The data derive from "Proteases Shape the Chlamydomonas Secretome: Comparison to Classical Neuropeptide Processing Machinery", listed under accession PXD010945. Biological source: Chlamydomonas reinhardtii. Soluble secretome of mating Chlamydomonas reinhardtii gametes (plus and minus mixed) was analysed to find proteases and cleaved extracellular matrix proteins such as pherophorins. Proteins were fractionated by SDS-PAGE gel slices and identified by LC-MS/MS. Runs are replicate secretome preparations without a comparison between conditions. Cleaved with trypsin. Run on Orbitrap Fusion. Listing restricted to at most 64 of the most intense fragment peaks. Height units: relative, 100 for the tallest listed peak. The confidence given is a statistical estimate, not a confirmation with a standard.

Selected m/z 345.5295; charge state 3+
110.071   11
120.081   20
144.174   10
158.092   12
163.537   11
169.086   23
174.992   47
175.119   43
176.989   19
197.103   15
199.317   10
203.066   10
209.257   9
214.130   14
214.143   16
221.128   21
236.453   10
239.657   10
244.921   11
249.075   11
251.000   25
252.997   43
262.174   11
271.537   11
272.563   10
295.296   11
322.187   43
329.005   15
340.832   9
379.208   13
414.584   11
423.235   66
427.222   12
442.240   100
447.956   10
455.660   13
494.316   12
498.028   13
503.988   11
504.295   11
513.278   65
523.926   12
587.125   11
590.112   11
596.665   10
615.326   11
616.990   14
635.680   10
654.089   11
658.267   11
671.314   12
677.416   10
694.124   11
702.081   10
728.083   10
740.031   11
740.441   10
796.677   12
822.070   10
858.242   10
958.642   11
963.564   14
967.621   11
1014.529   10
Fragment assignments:
175.12 y1
322.19 y2
423.24 y3
214.13 b2
442.24 b4
513.28 b5
158.09 y1-NH3
504.30 y4-H2O
197.10 b2-NH3
120.08 imm. F
Top hit: GRLDAVTFR [very strong]
Modified residues: none
Precursor error: -0.2 ppm
Explained intensity: 35%
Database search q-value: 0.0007
Protein match: EKC/KEOPS complex subunit CGI121 (CHLRE_01g030950v5, A8HQJ0)
Location: 161-169
Precursor neutral mass: 1033.567 Da
Order not shown by the fragments: G1-R2, L3-D4